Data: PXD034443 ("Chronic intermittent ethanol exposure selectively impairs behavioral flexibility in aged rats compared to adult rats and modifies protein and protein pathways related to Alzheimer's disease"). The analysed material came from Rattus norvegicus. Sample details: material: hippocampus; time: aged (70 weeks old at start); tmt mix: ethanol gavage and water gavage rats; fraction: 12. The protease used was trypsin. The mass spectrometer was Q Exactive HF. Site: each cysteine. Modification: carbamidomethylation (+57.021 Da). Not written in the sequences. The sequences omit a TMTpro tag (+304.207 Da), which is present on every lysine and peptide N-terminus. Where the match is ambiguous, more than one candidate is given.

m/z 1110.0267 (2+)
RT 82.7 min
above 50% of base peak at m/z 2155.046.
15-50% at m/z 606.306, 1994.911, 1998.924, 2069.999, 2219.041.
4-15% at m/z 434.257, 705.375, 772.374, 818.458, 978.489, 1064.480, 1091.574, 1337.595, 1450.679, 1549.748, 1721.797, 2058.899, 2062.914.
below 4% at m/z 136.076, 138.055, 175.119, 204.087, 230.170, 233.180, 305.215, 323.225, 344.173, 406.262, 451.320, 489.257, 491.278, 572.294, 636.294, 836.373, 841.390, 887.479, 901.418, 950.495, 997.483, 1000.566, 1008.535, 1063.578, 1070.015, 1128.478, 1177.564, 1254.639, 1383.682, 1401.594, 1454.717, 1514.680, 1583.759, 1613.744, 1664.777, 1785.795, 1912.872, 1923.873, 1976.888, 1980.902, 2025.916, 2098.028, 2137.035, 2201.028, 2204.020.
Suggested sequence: EGDVICIYEAEM(+15.99)QWR [0.99]
Elemental formula: C90[13C]7H148N22[15N]2O31S2 | Calculated monoisotopic mass: 2218.0359 Da | Precursor mass error: +1.3 ppm | Explained intensity: 46% | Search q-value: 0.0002 | Source protein: NADH dehydrogenase [ubiquinone] 1 beta subcomplex subunit 10 (Ndufb10, A6HCX0) | Location: 79-93 | Species: Rattus norvegicus | Precursor neutral mass: 2218.039 Da | Order not fixed by the main ion series: Q13-W14
Fragment matches: imm. Y = 136.076, y1 = 175.119, whole tag = 305.215, y2-NH3 = 344.173, a1 = 406.262, b1 = 434.257, y3 = 489.257, b2 = 491.278, y4-CH4SO = 572.294, b3 = 606.306, y4 = 636.294, b4 = 705.375, y6-CH4SO = 772.374, b5 = 818.458, y6 = 836.373, y7-CH4SO = 901.418, a6 = 950.495, b6 = 978.489, a7 = 1063.578, y8-CH4SO = 1064.480, b7 = 1091.574, y8 = 1128.478, y9-CH4SO = 1177.564, b8 = 1254.639, y10-CH4SO = 1337.595, b9 = 1383.682, y10 = 1401.594, y11-CH4SO = 1450.679, b10 = 1454.717, y11 = 1514.680, y12-CH4SO = 1549.748, b11 = 1583.759, y12 = 1613.744, y13-CH4SO = 1664.777, y14-CH4SO = 1721.797, y14 = 1785.795, precursor = 2219.041